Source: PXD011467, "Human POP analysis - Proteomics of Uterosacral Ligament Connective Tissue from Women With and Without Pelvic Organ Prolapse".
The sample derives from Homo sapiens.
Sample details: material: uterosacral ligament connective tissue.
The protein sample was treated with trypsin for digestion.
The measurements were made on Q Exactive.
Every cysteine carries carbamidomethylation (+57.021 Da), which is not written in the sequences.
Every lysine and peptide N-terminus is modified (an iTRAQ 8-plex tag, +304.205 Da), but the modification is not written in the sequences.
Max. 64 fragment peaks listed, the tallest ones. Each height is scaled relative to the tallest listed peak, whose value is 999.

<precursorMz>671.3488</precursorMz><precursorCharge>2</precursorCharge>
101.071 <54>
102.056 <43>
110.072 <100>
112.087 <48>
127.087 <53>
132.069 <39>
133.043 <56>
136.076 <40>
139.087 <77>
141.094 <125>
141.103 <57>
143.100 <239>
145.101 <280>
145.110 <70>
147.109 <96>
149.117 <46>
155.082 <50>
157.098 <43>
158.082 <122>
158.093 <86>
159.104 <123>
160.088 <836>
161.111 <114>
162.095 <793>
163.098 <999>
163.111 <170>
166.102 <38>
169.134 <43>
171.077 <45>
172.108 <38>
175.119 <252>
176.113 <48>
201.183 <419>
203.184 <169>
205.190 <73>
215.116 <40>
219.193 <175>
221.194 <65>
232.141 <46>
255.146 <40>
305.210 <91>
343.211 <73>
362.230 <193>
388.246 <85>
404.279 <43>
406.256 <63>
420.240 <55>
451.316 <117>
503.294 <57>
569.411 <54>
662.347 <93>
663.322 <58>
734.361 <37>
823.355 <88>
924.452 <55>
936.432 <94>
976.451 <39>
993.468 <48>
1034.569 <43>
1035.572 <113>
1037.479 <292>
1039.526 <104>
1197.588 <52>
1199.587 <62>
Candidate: TLCCATVGR (90%)
Mods: only the fixed ones
Formula: C47[13C]7H96N17[15N]O17S2
Error: -1.3 ppm
Backbone bonds with an ion: 6 of 8
Measured neutral mass: 1340.683 Da
Order not fixed by the main ion series: A5-V7
Annotated peaks: 175.119 -> y1, 936.432 -> y8, 662.347 -> parent-H2O²⁺, 823.355 -> y7, 158.093 -> y1-NH3, 406.256 -> b1, 663.322 -> y6, 503.294 -> y5, 133.043 -> immonium C(cam), 112.087 -> immonium R-NH3, 993.468 -> b6-H2O, 232.141 -> y2, 215.116 -> y2-NH3